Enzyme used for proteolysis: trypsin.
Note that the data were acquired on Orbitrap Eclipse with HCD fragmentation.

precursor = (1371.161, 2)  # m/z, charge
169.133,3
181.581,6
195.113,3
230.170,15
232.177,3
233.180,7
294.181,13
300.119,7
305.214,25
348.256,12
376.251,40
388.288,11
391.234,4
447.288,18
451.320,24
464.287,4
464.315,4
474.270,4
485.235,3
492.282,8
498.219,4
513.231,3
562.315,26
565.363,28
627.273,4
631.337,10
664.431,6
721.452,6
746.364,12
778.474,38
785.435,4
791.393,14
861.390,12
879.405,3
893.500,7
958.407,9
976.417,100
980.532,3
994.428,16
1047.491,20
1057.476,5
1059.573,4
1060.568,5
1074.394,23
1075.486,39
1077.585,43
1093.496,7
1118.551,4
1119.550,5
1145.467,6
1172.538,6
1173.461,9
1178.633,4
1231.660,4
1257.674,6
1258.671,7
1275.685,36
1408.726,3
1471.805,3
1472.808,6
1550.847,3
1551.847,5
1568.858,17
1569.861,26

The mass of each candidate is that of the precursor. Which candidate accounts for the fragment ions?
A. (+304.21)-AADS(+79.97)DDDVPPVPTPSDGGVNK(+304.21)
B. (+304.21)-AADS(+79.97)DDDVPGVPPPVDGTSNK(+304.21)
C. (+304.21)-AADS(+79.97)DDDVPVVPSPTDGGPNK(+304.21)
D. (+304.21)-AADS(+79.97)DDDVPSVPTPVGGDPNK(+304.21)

Candidate A. In terms of matched b and y ions, the counts are 17 for A, 9 for B, 9 for C and 9 for D.

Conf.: near certain, 99%
Identified fragments:
* 976.417 = b7-H3PO4
* 1077.585 = y8
* 376.251 = b1
* 1075.486 = b8-H3PO4
* 778.474 = y5
* 1275.685 = y10
* 565.363 = y2
* 562.315 = b3
* 1569.861 = y13 13C
* 305.214 = tag ion
* 451.320 = y1
* 1074.394 = b7
* 447.288 = b2
* 1568.858 = y13
* 294.181 = int VPP
* 861.390 = b6-H3PO4
* 348.256 = a1
* 746.364 = b5-H3PO4
* 631.337 = b4-H3PO4
* 1173.461 = b8
* 492.282 = int PPVPT
* 893.500 = y6
* 1258.671 = y10-H2O 13C
* 300.119 = int PSD
* 1257.674 = y10-H2O
* 1172.538 = b9-H3PO4
* 1145.467 = a8
* 721.452 = y4
* 664.431 = y3
* 1060.568 = y8-NH3
* 1551.847 = y13-H2O 13C
* 391.234 = int PPVP
* 498.219 = int PTPSD
* 1059.573 = y8-H2O
* 1178.633 = y9
* 195.113 = int PP
* 513.231 = int PSDGGV
* 1471.805 = y12
* 980.532 = y7
* 1550.847 = y13-H2O